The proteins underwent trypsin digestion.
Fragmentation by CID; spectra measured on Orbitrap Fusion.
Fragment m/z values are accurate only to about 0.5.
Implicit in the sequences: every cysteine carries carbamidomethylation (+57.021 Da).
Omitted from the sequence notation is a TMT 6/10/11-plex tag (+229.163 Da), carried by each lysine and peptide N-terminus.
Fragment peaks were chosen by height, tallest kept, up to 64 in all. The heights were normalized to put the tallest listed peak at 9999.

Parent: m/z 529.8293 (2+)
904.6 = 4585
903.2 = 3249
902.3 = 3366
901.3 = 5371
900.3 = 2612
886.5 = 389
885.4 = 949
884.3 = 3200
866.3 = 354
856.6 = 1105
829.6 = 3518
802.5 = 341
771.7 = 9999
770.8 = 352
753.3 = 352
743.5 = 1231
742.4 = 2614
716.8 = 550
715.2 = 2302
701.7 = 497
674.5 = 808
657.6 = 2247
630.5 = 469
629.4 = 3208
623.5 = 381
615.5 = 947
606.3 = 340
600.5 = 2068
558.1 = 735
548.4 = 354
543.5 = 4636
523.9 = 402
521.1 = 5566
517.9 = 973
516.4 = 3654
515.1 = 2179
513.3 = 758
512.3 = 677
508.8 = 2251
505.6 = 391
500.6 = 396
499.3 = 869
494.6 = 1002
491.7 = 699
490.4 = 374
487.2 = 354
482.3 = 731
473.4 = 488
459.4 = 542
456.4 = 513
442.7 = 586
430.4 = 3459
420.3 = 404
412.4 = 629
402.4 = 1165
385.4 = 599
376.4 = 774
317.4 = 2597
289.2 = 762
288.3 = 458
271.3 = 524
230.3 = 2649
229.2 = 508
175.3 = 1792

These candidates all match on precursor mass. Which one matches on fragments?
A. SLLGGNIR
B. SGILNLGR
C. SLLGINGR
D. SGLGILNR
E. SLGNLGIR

Selected: A, SLLGGNIR. The counts of b and y ions that match are 15 for A, 8 for B, 11 for C, 10 for D and 10 for E.

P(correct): 99%
Identified fragments:
175.3	y1
230.3	y4²⁺
271.3	y2-NH3
288.3	y2
289.2	a1
317.4	b1
385.4	y3-NH3
402.4	y3 or a2
412.4	b2-H2O
430.4	b2
459.4	y4
516.4	y5
521.1	prec-H2O²⁺
543.5	b3
600.5	b4
629.4	y6
630.5	y6 M+1
657.6	b5
742.4	y7
743.5	y7 M+1
771.7	b6
856.6	a7